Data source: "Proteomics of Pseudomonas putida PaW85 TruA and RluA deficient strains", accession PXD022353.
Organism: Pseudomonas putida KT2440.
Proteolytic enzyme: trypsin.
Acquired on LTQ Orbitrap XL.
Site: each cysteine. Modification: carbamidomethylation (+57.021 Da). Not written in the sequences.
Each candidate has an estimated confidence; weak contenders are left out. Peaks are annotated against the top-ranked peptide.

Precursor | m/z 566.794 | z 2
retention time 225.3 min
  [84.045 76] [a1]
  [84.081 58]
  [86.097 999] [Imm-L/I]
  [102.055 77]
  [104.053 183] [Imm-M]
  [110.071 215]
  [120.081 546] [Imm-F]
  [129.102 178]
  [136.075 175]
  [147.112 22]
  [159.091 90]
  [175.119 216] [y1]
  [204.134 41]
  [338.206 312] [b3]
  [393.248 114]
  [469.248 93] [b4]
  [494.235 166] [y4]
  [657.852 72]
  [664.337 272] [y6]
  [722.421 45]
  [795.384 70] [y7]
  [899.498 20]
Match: [Gln->pyro-Glu]-QLLMVAGFDR (confidence 0.90)
Chemical formula: C51H81N13O14S | Theoretical neutral mass: 1131.5747 Da | Explained intensity: 73% | Bond coverage: 4 of 9 | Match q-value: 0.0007 | Neutral mass: 1131.573 Da